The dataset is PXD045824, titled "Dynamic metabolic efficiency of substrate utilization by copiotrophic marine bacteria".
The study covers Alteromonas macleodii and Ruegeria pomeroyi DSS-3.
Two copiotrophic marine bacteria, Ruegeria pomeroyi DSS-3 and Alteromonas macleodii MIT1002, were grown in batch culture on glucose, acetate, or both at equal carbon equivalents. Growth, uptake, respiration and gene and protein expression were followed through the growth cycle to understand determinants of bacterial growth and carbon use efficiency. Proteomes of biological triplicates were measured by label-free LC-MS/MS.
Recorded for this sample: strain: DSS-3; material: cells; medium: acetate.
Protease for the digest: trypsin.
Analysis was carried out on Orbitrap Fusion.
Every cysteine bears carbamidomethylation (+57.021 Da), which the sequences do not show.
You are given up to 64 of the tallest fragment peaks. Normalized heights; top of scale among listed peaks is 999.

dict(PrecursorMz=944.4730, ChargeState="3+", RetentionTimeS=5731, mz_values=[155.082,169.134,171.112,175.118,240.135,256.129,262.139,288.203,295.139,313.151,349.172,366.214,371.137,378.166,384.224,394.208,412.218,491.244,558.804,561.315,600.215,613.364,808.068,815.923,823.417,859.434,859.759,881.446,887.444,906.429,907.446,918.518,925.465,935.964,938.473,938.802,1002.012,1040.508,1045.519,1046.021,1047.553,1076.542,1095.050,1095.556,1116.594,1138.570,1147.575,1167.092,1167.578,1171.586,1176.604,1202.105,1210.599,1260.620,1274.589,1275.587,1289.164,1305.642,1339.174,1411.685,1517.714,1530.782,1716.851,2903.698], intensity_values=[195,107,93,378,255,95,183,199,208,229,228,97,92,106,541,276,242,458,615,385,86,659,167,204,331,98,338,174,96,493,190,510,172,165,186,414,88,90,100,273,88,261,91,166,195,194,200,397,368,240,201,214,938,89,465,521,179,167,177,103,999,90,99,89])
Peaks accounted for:
m/z 155.082: b2
m/z 256.129: b3
m/z 262.139: y2
m/z 295.139: b4-18
m/z 313.151: b4
m/z 349.172: y3
m/z 384.224: a5
m/z 394.208: b5-18
m/z 412.218: b5
m/z 491.244: y5
m/z 558.804: y11(2+)
m/z 859.434: y26(3+)
m/z 906.429: b19-17(2+)
m/z 925.465: y28(3+)
m/z 938.473: precursor-18(3+)
m/z 938.802: precursor-17(3+)
m/z 1002.012: y19(2+)
m/z 1045.519: y20(2+)
m/z 1095.050: y21(2+)
m/z 1095.556: y21(2+) M+1
m/z 1116.594: y11
m/z 1138.570: y22(2+)
m/z 1167.092: y23(2+)
m/z 1210.599: y24(2+)
m/z 1339.174: y27(2+)
m/z 1530.782: y15
ID: GPTGVSGSVSNKTEGLEDLRAAVDAASDK
P(correct): 0.99
Modified residues: none; Chemical formula: C116H195N35O47; Calculated mass: 2830.3945 Da; Intensity explained: 43%; Bond coverage: 15 of 28; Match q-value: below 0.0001; Protein match: Methylmalonyl-CoA mutase (SPO0368, Q5LXF8); Organism: Ruegeria pomeroyi